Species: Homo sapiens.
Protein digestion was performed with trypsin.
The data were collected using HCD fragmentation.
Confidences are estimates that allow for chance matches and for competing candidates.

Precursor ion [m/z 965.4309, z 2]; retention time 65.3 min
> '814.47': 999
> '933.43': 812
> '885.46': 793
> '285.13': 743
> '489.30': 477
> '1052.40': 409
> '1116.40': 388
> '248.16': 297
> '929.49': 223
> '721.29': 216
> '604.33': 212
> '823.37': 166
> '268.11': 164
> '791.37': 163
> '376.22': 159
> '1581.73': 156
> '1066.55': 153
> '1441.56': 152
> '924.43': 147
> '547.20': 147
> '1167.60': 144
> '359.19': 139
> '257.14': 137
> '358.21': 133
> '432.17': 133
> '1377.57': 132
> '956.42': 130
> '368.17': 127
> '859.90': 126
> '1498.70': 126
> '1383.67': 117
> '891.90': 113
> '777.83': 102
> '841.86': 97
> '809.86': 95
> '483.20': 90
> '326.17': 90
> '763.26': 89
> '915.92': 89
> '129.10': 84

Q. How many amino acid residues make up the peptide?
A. 16 residues in total.

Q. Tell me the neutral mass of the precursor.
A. 1928.847 Da, from (m/z − 1.00728) × 2.

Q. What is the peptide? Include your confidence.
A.
  FHM[Oxidation]DSETHDPIDLQTK (confidence 99%)

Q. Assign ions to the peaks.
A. y1-H2O = 129.10, y2 = 248.16, a2 = 257.14, b2 = 285.13, internal DPI = 326.17, y3-H2O = 358.21, y3-NH3 = 359.19, b3-CH4SO = 368.17, y3 = 376.22, b3 = 432.17, b4-CH4SO = 483.20, y4 = 489.30, b4 = 547.20, y5 = 604.33, b12 2+ = 721.29, b6 = 763.26, b13 2+ = 777.83, y14-CH4SO 2+ = 791.37, y7 = 814.47, y14 2+ = 823.37, b14 2+ = 841.86, y15-CH4SO 2+ = 859.90, y15 2+ = 891.90, y8 = 929.49, prec-CH4SO 2+ = 933.43, prec-H2O 2+ = 956.42, b9-CH4SO = 1052.40, y9 = 1066.55, b9 = 1116.40, y10 = 1167.60, b12-CH4SO = 1377.57, y12 = 1383.67, b12 = 1441.56, y13 = 1498.70, y14-CH4SO = 1581.73

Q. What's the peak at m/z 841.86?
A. Ion: b14 2+. m/z: 841.86. Corresponds to the first 14 residues (FHMDSETHDPIDLQ), charge 2+.

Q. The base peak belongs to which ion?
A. The peak at m/z 814.47 comes from y7, that is, the last 7 residues (PIDLQTK), charge 1+.

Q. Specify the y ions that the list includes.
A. y2, y3, y4, y5, y7, y8, y9, y10, y12, y13, y14 and y15.